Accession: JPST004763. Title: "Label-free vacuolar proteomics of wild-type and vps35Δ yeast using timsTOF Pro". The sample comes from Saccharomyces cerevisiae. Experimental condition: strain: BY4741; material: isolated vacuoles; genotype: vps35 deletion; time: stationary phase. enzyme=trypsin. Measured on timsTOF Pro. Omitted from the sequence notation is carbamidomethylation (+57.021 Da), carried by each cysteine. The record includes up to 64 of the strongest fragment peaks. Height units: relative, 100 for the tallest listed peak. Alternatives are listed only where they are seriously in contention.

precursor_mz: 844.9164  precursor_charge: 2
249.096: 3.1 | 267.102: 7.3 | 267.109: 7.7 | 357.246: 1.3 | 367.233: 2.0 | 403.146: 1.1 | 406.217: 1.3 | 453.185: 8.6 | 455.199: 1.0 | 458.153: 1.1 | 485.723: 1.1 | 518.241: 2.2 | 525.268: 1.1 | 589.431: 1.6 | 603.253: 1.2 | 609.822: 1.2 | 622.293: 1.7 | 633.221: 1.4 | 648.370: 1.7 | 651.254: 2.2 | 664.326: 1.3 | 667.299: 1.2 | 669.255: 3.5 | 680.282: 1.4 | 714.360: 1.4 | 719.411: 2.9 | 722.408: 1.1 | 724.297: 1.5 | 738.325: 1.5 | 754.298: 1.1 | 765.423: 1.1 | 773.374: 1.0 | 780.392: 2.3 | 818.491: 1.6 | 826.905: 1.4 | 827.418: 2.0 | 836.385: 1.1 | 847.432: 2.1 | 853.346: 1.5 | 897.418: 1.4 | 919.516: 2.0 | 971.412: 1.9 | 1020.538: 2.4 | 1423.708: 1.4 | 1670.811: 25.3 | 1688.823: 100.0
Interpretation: EHWSETTVAYQLPK 0.99
Modifications: none | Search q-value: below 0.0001 | Protein: Glycerol-3-phosphate dehydrogenase [NAD(+)] 2, mitochondrial (GPD2, P41911) | Location: 240-253 | Protein's organism: Saccharomyces cerevisiae
Peak assignments: 1688.82 prec | 453.19 b3 | 267.11 b2 | 669.26 b5 | 249.10 b2-18 | 719.41 y6 | 780.39 y13(2+) | 651.25 b5-18 | 919.52 y8 | 648.37 y5 | 818.49 y7 | 853.35 b7-18 | 357.25 y3 | 609.82 y11-18(2+) | 485.72 b8(2+)